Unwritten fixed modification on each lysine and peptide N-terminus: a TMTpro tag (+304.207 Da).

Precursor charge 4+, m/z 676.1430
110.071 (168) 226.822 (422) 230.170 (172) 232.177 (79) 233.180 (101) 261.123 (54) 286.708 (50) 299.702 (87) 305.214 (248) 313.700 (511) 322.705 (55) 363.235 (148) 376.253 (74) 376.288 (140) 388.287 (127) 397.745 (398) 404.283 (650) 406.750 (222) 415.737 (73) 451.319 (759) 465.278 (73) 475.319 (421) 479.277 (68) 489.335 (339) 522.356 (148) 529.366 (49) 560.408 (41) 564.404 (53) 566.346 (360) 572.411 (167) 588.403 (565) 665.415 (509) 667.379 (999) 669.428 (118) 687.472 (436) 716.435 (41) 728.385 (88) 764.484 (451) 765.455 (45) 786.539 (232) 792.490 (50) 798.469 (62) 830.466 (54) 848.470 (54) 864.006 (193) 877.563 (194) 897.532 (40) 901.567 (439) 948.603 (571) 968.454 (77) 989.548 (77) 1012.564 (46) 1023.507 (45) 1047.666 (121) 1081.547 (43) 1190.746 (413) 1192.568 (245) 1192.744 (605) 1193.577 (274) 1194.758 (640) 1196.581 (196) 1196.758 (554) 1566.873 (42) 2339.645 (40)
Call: ALHVSYPNKADVEFAK
Conf.: 99%
PTMs: only the fixed ones | Formula: C106[13C]21H200N24[15N]6O33 | Theoretical neutral mass: 2700.5421 Da | Share of listed intensity explained: 24% | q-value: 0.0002 | Precursor neutral mass: 2700.543 Da
Peaks accounted for: 451.319 [y1]; 313.700 [b3^2]; 397.745 [b5-18^2]; 489.335 [b2]; 305.214 [cleaved tag]; 406.750 [b5^2]; 864.006 [y10^2]; 110.071 [immonium H]; 363.235 [b4^2]; 522.356 [y2]; 669.428 [y3]; 376.253 [b1]; 479.277 [b6-18^2]; 798.469 [y4]; 830.466 [PNKAD internal]; 1012.564 [y6]; 897.532 [y5]

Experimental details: Origin (species): Bdellovibrio bacteriovorus HD100. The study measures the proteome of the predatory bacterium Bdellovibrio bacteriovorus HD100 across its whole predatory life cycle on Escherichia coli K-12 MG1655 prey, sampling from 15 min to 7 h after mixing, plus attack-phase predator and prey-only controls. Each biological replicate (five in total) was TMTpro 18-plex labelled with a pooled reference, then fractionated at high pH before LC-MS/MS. Conditions of this sample: strain: HD100 and K-12 MG1655; material: cell pellet; genotype: wild type; medium: Ca/HEPES buffer. Digestion: trypsin. What were the spectra measured on? Orbitrap Fusion Lumos.